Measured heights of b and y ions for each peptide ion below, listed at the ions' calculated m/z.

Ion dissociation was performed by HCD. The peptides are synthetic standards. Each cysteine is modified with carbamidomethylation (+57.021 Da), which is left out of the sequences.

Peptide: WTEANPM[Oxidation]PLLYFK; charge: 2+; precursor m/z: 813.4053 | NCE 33
m/z:147.113 | rel:26 | ann:y1
m/z:288.134 | rel:29 | ann:b2
m/z:294.181 | rel:40 | ann:y2
m/z:417.177 | rel:14 | ann:b3
m/z:457.245 | rel:35 | ann:y3
m/z:488.214 | rel:10 | ann:b4
m/z:512.780 | rel:20 | ann:y8^2
m/z:570.329 | rel:26 | ann:y4
m/z:602.257 | rel:6 | ann:b5
m/z:780.465 | rel:100 | ann:y6
m/z:927.501 | rel:13 | ann:y7
m/z:1024.554 | rel:59 | ann:y8
m/z:1138.597 | rel:13 | ann:y9
m/z:1209.634 | rel:8 | ann:y10
m/z:1338.676 | rel:10 | ann:y11

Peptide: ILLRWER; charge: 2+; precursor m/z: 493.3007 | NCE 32
m/z:175.119 | rel:100 | ann:y1
m/z:227.175 | rel:45 | ann:b2
m/z:304.162 | rel:4 | ann:y2
m/z:323.675 | rel:4 | ann:y4^2
m/z:340.259 | rel:1 | ann:b3
m/z:380.217 | rel:12 | ann:y5^2
m/z:436.759 | rel:17 | ann:y6^2
m/z:490.241 | rel:31 | ann:y3
m/z:646.342 | rel:2 | ann:y4
m/z:682.440 | rel:6 | ann:b5
m/z:759.426 | rel:8 | ann:y5
m/z:811.482 | rel:61 | ann:b6
m/z:872.510 | rel:2 | ann:y6

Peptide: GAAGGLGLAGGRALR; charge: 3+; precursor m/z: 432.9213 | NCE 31
m/z:129.066 | rel:24 | ann:b2
m/z:175.119 | rel:8 | ann:y1
m/z:200.103 | rel:5 | ann:b3
m/z:257.124 | rel:1 | ann:b4
m/z:315.196 | rel:2 | ann:y6^2
m/z:350.714 | rel:5 | ann:y7^2
m/z:407.256 | rel:6 | ann:y8^2
m/z:435.767 | rel:50 | ann:y9^2
m/z:492.309 | rel:14 | ann:y10^2
m/z:520.820 | rel:36 | ann:y11^2
m/z:549.331 | rel:100 | ann:y12^2
m/z:584.849 | rel:79 | ann:y13^2
m/z:629.384 | rel:2 | ann:y6
m/z:700.421 | rel:2 | ann:y7
m/z:870.527 | rel:1 | ann:y9

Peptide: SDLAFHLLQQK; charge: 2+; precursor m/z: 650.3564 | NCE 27
m/z:147.113 | rel:20 | ann:y1
m/z:203.066 | rel:10 | ann:b2
m/z:275.171 | rel:20 | ann:y2
m/z:316.150 | rel:50 | ann:b3
m/z:383.732 | rel:10 | ann:y6^2
m/z:387.187 | rel:40 | ann:b4
m/z:403.230 | rel:20 | ann:y3
m/z:457.266 | rel:30 | ann:y7^2
m/z:492.785 | rel:30 | ann:y8^2
m/z:516.314 | rel:30 | ann:y4
m/z:549.327 | rel:100 | ann:y9^2
m/z:629.398 | rel:30 | ann:y5
m/z:671.315 | rel:30 | ann:b6
m/z:766.457 | rel:70 | ann:y6
m/z:784.399 | rel:30 | ann:b7
m/z:897.483 | rel:30 | ann:b8
m/z:913.525 | rel:60 | ann:y7
m/z:984.562 | rel:30 | ann:y8
m/z:1025.542 | rel:30 | ann:b9
m/z:1153.600 | rel:20 | ann:b10